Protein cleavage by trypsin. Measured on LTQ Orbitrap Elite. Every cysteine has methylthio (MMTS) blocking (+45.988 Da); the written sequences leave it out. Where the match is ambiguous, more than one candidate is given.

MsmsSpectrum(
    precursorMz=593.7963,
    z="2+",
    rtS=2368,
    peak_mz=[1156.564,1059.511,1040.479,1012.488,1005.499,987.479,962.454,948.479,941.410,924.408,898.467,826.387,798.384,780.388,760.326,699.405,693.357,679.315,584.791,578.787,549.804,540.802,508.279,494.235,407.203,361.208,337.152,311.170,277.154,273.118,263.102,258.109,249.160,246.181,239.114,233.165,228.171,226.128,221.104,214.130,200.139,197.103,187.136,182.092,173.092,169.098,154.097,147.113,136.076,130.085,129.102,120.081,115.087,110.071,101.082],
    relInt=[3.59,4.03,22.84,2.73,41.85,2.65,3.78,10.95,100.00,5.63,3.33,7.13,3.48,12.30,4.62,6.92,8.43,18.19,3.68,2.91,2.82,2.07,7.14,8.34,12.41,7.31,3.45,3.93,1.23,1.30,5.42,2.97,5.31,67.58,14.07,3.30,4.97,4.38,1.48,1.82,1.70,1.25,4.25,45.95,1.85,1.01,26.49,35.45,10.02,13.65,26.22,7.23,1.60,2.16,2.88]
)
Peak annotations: no assignments
Leading candidate: unknown
Measured neutral mass: 1185.578 Da